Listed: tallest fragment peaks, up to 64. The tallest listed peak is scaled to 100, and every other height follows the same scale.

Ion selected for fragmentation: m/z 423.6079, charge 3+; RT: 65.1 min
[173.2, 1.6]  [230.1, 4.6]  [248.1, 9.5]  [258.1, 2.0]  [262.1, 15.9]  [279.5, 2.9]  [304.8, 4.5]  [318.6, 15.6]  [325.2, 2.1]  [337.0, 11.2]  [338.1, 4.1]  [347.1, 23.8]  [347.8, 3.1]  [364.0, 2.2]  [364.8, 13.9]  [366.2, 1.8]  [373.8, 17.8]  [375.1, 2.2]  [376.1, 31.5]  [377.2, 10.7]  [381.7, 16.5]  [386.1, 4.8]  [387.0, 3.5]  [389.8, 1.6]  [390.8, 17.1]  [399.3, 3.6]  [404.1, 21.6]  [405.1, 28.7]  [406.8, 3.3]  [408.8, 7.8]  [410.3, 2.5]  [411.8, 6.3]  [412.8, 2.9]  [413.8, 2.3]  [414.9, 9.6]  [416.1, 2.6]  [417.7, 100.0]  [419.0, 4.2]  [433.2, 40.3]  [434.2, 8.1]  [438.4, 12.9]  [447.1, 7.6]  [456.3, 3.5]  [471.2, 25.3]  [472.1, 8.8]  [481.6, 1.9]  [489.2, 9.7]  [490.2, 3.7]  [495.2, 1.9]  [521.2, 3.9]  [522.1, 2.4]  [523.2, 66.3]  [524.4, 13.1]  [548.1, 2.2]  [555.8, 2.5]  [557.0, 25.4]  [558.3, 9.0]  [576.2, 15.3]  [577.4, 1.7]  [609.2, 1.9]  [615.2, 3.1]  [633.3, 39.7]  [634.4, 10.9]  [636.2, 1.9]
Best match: (+229.16)-VGHIGSLK(+229.16)
Conf.: very high, 99%
Mods: a TMT 6/10/11-plex tag on the N-terminus and a TMT 6/10/11-plex tag on K8; Chemical formula: C52[13C]8H103N13[15N]2O14; Theoretical neutral mass: 1267.8018 Da; Explained intensity: 67%; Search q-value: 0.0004; Taxon: Mus musculus; Measured neutral mass: 1267.802 Da; Stretches of unproven order: V1-G2
Peak assignments: 376.1 = y1, 489.2 = y2, 576.2 = y3, 633.3 = y4, 373.8 = y5(2+), 386.1 = b2, 523.2 = b3, 262.1 = b3(2+), 318.6 = b4(2+), 347.1 = b5(2+), 390.8 = b6(2+), 447.1 = b7(2+), 364.8 = y5-H2O(2+), 433.2 = y6-H2O(2+), 381.7 = b6-H2O(2+), 438.4 = b7-H2O(2+), 471.2 = y7(2+) or y2-H2O, 417.7 = precursor-H2O(3+), 377.2 = y1 13C, 490.2 = y2 13C, 577.4 = y3 13C, 634.4 = y4 13C

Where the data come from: The study covers Homo sapiens and Mus musculus. The sample: material: hippocampus; tmt channels: Ubqln2 knockout and wild type littermates mixed; method: TMT10-plex SPS-MS3, Orbitrap Fusion; fraction: 5. Proteins were proteolysed with trypsin. The fragmentation method was CID. Fragment m/z values are accurate only to about 0.5.